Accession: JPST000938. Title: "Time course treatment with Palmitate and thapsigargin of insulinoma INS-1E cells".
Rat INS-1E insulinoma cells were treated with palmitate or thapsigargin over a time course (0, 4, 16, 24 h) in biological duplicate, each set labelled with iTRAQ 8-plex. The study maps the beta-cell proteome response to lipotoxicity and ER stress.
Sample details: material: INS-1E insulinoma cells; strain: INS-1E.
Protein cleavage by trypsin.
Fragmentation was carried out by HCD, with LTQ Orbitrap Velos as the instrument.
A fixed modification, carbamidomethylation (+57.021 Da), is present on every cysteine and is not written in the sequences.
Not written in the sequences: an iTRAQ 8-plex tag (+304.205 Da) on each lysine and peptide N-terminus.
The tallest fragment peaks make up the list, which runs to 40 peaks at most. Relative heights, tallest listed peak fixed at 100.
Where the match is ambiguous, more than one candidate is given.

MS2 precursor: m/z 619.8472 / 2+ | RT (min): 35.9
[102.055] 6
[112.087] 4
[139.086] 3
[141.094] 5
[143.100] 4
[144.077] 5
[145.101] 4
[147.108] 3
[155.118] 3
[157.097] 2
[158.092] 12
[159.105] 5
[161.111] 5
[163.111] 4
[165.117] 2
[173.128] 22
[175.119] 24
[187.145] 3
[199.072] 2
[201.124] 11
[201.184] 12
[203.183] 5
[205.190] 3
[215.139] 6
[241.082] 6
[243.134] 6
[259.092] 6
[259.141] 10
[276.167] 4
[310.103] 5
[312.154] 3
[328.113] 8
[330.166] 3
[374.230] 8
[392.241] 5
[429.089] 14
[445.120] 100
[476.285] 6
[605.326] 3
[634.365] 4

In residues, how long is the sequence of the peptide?
8 residues.

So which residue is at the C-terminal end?
The residue is arginine (R).

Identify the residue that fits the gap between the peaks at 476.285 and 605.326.
Observed difference: 129.041. Matching residue: glutamate (E). Residue mass: 129.043.

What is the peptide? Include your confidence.
* SLEESITR (0.99)

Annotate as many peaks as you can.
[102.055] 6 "imm E"
[112.087] 4 "imm R-NH3"
[139.086] 3 "unknown"
[141.094] 5 "unknown"
[143.100] 4 "unknown"
[144.077] 5 "unknown"
[145.101] 4 "unknown"
[147.108] 3 "unknown"
[155.118] 3 "unknown"
[157.097] 2 "unknown"
[158.092] 12 "y1-NH3"
[159.105] 5 "unknown"
[161.111] 5 "unknown"
[163.111] 4 "unknown"
[165.117] 2 "unknown"
[173.128] 22 "unknown"
[175.119] 24 "y1"
[187.145] 3 "unknown"
[199.072] 2 "unknown"
[201.124] 11 "unknown"
[201.184] 12 "unknown"
[203.183] 5 "unknown"
[205.190] 3 "unknown"
[215.139] 6 "unknown"
[241.082] 6 "unknown"
[243.134] 6 "unknown"
[259.092] 6 "unknown"
[259.141] 10 "y2-NH3"
[276.167] 4 "y2"
[310.103] 5 "unknown"
[312.154] 3 "unknown"
[328.113] 8 "unknown"
[330.166] 3 "unknown"
[374.230] 8 "unknown"
[392.241] 5 "b1"
[429.089] 14 "unknown"
[445.120] 100 "unknown"
[476.285] 6 "y4"
[605.326] 3 "y5"
[634.365] 4 "b3"

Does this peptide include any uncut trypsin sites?
No site was missed.